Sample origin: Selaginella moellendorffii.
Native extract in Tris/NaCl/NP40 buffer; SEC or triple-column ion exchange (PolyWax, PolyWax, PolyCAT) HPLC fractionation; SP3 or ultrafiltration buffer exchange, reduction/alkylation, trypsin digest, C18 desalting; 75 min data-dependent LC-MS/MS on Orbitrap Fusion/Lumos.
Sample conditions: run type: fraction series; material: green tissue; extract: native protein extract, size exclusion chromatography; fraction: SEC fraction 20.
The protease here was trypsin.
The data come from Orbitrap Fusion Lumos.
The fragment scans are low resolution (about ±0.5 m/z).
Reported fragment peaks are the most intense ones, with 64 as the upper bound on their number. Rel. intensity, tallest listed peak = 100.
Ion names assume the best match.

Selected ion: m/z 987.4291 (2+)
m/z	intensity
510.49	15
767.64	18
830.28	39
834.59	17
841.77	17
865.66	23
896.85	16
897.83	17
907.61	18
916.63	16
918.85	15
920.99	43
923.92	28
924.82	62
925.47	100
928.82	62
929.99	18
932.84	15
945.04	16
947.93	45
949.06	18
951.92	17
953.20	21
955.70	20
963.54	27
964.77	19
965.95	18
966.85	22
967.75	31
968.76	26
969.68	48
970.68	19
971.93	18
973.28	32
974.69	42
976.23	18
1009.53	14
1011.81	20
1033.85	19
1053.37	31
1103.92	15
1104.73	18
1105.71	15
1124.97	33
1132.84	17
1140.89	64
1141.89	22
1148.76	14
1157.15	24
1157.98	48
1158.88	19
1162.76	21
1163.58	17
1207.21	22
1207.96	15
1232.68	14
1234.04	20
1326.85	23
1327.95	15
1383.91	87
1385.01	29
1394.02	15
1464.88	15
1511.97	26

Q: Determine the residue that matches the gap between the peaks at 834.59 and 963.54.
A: The gap comes to 128.95. The residue that fits is glutamate (E), residue mass 129.04.

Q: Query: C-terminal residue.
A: K, lysine.

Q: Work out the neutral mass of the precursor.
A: 1972.844 Da, which is the difference m/z − 1.00728 multiplied by 2.

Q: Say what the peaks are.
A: y4 (510.49), y6 +WA (767.64), y7 +E (896.85), y8 +D (1011.81), y9 +E (1140.89), y10 +W (1326.85), y11 +G (1383.91), y12 +Q (1511.97), y13^2 +F (830.28), y14^2 +A (865.66), b7 (834.59), b8 +E (963.54), b12 (1464.88), y9+i (1141.89), y10+i (1327.95), y11+i (1385.01)

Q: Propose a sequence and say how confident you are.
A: DEAFQGWEDEWASLYK (prob. 0.99)